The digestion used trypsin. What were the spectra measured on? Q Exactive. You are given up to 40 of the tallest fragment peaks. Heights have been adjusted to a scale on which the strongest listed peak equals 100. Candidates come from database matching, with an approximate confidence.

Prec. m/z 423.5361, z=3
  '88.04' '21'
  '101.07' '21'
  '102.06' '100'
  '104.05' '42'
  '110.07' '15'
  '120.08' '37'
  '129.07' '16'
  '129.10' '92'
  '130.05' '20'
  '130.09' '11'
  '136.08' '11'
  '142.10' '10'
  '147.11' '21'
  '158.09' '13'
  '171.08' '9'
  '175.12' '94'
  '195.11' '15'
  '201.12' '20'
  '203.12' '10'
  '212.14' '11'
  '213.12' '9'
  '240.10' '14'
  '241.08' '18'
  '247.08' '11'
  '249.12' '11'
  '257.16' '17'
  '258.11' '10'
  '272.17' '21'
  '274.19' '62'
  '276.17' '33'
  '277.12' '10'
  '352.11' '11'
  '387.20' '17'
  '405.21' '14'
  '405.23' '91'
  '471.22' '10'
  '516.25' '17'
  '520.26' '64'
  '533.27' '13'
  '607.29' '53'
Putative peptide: KFEQESDMVR (0.99)
Modifications: none | Formula: C53H85N15O19S | Backbone bonds with an ion: 8 of 9 | Residues the ladder does not order: K1-F2
Assignments:
- 88.04: imm D
- 101.07: imm Q
- 102.06: imm E
- 104.05: imm M
- 120.08: imm F
- 158.09: y1-NH3
- 175.12: y1
- 240.10: EQ-H2O internal
- 247.08: DM internal
- 249.12: FE-CO internal
- 257.16: y2-NH3
- 258.11: EQ internal
- 274.19: y2
- 276.17: b2
- 277.12: FE internal
- 387.20: b3-H2O
- 405.21: b3
- 405.23: y3
- 516.25: b4-NH3
- 520.26: y4
- 533.27: b4
- 607.29: y5